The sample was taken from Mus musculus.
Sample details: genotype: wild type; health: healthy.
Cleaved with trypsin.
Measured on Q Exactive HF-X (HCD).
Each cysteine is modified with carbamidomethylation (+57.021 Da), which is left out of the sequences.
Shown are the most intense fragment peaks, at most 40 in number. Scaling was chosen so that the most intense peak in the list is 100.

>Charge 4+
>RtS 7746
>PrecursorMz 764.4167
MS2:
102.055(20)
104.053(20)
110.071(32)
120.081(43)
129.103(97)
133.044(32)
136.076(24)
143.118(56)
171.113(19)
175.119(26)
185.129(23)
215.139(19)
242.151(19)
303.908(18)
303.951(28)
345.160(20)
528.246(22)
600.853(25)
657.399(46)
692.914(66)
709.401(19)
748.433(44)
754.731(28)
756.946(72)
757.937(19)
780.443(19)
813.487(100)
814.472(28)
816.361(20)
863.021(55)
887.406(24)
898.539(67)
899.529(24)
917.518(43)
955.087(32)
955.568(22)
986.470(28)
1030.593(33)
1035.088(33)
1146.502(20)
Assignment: MNEEQIAAVCLAVLQALAVLHAQGVIHR
Reliability: 0.99
Other contenders: nothing close
Modified residues: only the fixed ones
Mass error: +3.6 ppm
Intensity explained: 73%
Bonds covered: 16 of 27
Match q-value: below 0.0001
Organism: Mus musculus
Assigned peaks:
  175.12 y1
  709.40 y6
  780.44 y7
  917.52 y8
  1030.59 y9
  600.85 y11 2+
  657.40 y12 2+
  692.91 y13 2+
  756.95 y14 2+
  813.49 y15 2+
  863.02 y16 2+
  898.54 y17 2+
  955.09 y18 2+
  1035.09 y19 2+
  816.36 b7
  887.41 b8
  986.47 b9
  1146.50 b10
  748.43 y14-NH3 2+
  143.12 int AV-CO
  171.11 int AV
  185.13 int IA
  242.15 int QI
  345.16 int CLA
  102.06 imm(E)
  104.05 imm(M)
  110.07 imm(H)
  133.04 imm(C(cam))